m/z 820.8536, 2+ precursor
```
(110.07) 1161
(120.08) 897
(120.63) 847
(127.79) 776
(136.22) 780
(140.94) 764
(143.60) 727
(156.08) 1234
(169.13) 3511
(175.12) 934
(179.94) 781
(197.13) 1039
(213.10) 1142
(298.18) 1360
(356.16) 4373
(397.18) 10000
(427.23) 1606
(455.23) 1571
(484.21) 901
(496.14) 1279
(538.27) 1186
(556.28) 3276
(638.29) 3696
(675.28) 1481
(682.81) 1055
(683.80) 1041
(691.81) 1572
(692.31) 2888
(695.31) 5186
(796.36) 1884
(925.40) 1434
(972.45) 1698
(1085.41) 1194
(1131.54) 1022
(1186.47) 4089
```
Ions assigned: [(397.18, "y4"), (695.31, "y8"), (356.16, "b3"), (1186.47, "y12"), (638.29, "y7"), (169.13, "int. PV-CO"), (556.28, "b5"), (796.36, "y9"), (427.23, "a4"), (691.81, "y14(2+)"), (455.23, "b4"), (925.40, "y10"), (298.18, "int. PVT"), (156.08, "y1"), (538.27, "b5-H2O"), (110.07, "imm(H)"), (213.10, "y2"), (197.13, "int. PV"), (484.21, "y5"), (120.08, "imm(F)")]
ID: [Gln->pyro-Glu]-QFPVTC[Carbamidomethyl]ETGPGSPSGH
Posterior probability: 0.99
Elemental formula: C70H101N19O25S | Theoretical neutral mass: 1639.6937 Da | Bonds covered: 12 of 15 | Protein: Glucose-6-phosphatase catalytic subunit 1 (G6PC1, P35575) | Position in protein: 104-119 | Species: Homo sapiens | Observed mass: 1639.693 Da

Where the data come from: Taxonomy: Homo sapiens. The fragmentation method was HCD.